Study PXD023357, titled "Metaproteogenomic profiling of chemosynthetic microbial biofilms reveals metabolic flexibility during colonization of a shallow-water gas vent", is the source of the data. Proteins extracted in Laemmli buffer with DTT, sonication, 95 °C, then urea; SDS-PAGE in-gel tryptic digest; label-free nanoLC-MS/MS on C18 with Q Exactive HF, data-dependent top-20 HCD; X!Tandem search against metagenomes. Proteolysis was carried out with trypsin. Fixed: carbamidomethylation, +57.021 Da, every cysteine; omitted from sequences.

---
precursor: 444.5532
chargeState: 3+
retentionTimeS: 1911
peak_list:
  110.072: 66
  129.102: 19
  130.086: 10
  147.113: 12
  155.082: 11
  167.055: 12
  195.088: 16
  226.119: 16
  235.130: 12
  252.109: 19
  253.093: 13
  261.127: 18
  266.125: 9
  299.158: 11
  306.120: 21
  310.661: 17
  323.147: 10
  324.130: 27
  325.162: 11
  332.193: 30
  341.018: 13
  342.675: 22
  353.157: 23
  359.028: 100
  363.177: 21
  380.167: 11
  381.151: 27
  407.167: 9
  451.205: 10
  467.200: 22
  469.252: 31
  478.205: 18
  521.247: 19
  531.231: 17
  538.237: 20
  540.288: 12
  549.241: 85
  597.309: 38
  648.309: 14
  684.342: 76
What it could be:
#1 ADHGPAVSGAHNAK	0.99
Elemental formula: C55H86N20O19 | Precursor mass error: -0.0 ppm | Intensity explained: 76% | Bond coverage: 10 of 13 | Neutral mass: 1330.638 Da | Specificity: one end was not made by the enzyme
Annotated peaks: 110.072 is imm H; 129.102 is y1-H2O; 130.086 is y1-NH3; 147.113 is y1; 155.082 is int(GP); 195.088 is int(HG); 226.119 is int(GPA); 235.130 is y4++; 252.109 is int(HN); 253.093 is int(DH); 266.125 is int(GAH); 299.158 is y6++; 306.120 is b3-H2O; 323.147 is int(AHN); 324.130 is b3; 332.193 is y3; 342.675 is y7++; 353.157 is a4; 363.177 is int(HGPA); 380.167 is int(GAHN); 381.151 is b4; 407.167 is int(DHGP); 469.252 is y4; 478.205 is b5; 521.247 is a6; 531.231 is b6-H2O; 540.288 is y5; 549.241 is b6; 597.309 is y6; 648.309 is b7; 684.342 is y7